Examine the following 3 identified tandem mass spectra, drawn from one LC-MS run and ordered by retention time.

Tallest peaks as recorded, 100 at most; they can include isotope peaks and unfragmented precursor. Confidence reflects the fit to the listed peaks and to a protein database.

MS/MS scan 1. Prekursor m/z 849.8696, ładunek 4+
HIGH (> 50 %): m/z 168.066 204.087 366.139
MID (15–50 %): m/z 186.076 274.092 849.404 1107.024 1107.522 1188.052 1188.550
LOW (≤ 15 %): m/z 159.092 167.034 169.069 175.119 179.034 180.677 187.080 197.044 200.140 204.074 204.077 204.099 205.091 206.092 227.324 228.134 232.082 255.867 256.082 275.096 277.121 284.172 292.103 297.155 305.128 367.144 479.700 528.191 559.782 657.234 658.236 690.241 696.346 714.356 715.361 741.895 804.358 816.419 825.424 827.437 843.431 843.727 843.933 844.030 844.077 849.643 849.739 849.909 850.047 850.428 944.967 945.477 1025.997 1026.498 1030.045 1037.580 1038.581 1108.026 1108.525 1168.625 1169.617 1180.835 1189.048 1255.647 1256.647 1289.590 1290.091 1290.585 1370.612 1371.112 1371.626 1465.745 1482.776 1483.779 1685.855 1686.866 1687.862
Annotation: y2 at 284.172, y6 at 714.356, y7 at 827.437, y9 at 1037.580, y10 at 1168.625, y11 at 1255.647, b2 at 228.134, y6-H2O at 696.346, b3-H2O at 297.155, a2 at 200.140, HexNAc-2H2O oxonium at 168.066, HexNAc-H2O oxonium at 186.076, HexNAc oxonium at 204.087, NeuAc-H2O oxonium at 274.092, NeuAc oxonium at 292.103, HexHexNAc oxonium at 366.139, Hex2HexNAc oxonium at 528.191, HexHexNAcNeuAc oxonium at 657.234, Y0 2+ at 741.895, Y1 2+ at 843.431, Y2 2+ at 944.967, Y3 2+ at 1025.997, Y4 2+ at 1107.024, Y5 2+ at 1188.052, Y0 at 1482.776, Y1 at 1685.855, HexNAc-2H2O oxonium iso1 at 169.069, HexNAc-H2O oxonium iso1 at 187.080, HexNAc oxonium iso1 at 205.091, HexNAc oxonium iso2 at 206.092, NeuAc-H2O oxonium iso1 at 275.096, HexHexNAc oxonium iso1 at 367.144, HexHexNAcNeuAc oxonium iso1 at 658.236, y6 iso1 at 715.361, Y1 2+ iso1 at 843.933, Y2 2+ iso1 at 945.477, Y3 2+ iso1 at 1026.498, y9 iso1 at 1038.581, Y4 2+ iso1 at 1107.522, Y4 2+ iso2 at 1108.026, Y4 2+ iso3 at 1108.525, Y5 2+ iso1 at 1188.550, Y5 2+ iso2 at 1189.048, y11 iso1 at 1256.647, Y0 iso1 at 1483.779, Y1 iso1 at 1686.866, Y1 iso2 at 1687.862
Candidate: N[Glycan:HexNAc4Hex5NeuAc1]LSMPLLPADFHK (probable, 90%)
Chemical formula: C141H226N22O71S
Bonds covered: 6 of 12

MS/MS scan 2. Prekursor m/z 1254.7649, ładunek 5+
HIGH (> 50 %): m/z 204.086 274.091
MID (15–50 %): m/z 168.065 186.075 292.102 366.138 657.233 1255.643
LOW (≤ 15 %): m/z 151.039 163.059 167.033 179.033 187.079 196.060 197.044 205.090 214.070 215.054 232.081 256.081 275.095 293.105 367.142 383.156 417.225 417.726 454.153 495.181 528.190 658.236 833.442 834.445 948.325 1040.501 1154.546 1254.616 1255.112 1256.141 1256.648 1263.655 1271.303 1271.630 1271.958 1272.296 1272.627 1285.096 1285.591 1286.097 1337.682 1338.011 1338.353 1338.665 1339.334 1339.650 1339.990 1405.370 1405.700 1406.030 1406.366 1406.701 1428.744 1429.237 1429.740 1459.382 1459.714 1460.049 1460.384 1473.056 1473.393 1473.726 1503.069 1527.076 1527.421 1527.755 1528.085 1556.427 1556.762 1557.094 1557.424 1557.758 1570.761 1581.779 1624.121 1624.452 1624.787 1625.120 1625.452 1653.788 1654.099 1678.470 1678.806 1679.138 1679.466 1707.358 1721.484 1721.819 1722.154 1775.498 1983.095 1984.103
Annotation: y7 at 833.442, y7 2+ at 417.225, y11 at 1263.655, y27 2+ at 1428.744, y36 3+ at 1271.303, b10 at 1040.501, b11 at 1154.546, HexNAc-2H2O oxonium at 168.065, HexNAc-H2O oxonium at 186.075, HexNAc oxonium at 204.086, NeuAc-H2O oxonium at 274.091, NeuAc oxonium at 292.102, HexHexNAc oxonium at 366.138, Hex2HexNAc oxonium at 528.190, HexHexNAcNeuAc oxonium at 657.233, HexNAc-H2O oxonium iso1 at 187.079, HexNAc oxonium iso1 at 205.090, NeuAc-H2O oxonium iso1 at 275.095, NeuAc oxonium iso1 at 293.105, HexHexNAc oxonium iso1 at 367.142, y7 2+ iso1 at 417.726, HexHexNAcNeuAc oxonium iso1 at 658.236, y7 iso1 at 834.445, y36 3+ iso1 at 1271.630, y36 3+ iso2 at 1271.958, y36 3+ iso3 at 1272.296, y27 2+ iso1 at 1429.237, y27 2+ iso2 at 1429.740
Candidate: VVPDSTPSWANPSPTPVISMLAQGSQVLESTPPPHVMR plus O-linked sugar of composition HexNAc3Hex3NeuAc4 (+2259.778 Da), site not determined (probable, 90%)

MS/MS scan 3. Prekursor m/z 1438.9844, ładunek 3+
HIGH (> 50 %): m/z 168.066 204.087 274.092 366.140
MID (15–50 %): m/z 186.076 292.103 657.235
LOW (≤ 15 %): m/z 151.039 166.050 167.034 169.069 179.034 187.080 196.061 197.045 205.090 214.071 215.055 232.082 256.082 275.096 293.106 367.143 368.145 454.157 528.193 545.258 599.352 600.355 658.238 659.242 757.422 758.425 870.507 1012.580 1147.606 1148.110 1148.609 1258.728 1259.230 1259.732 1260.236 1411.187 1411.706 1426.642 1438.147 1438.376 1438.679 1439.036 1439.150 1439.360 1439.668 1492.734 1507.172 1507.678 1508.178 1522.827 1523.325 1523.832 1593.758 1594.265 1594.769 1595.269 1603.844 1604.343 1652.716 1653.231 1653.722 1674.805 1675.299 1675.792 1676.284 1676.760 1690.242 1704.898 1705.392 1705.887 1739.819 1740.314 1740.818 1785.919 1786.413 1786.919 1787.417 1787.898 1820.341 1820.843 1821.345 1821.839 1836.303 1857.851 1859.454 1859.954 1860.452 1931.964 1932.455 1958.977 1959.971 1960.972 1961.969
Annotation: y7 at 757.422, y8 at 870.507, y10 at 1012.580, b19-H2O at 1785.919, HexNAc-2H2O oxonium at 168.066, HexNAc-H2O oxonium at 186.076, HexNAc oxonium at 204.087, HexHexNAc oxonium at 366.140, Hex2HexNAc oxonium at 528.193, Y1 2+ at 1147.606, Y4 2+ at 1411.187, HexNAc-2H2O oxonium iso1 at 169.069, HexNAc-H2O oxonium iso1 at 187.080, HexNAc oxonium iso1 at 205.090, HexHexNAc oxonium iso1 at 367.143, HexHexNAc oxonium iso2 at 368.145, y7 iso1 at 758.425, Y1 2+ iso1 at 1148.110, Y1 2+ iso2 at 1148.609, b19-H2O iso1 at 1786.919
Candidate: GFGVAIVGNYTAALPTEAALR carrying about 2223 Da of N-glycan of unsettled composition, taking the precursor as the M+1 isotope peak (probable, 90%)

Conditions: Tissue samples come in paired C and N pieces from nine donors (G2–G10), possibly cancer and adjacent normal tissue. Plasma and RB samples were processed in triplicate with additional pretreatment variants (SMSC, RPR). Conditions of this sample: material: plasma. Protease for the digest: trypsin. The peptide ions were fragmented by HCD.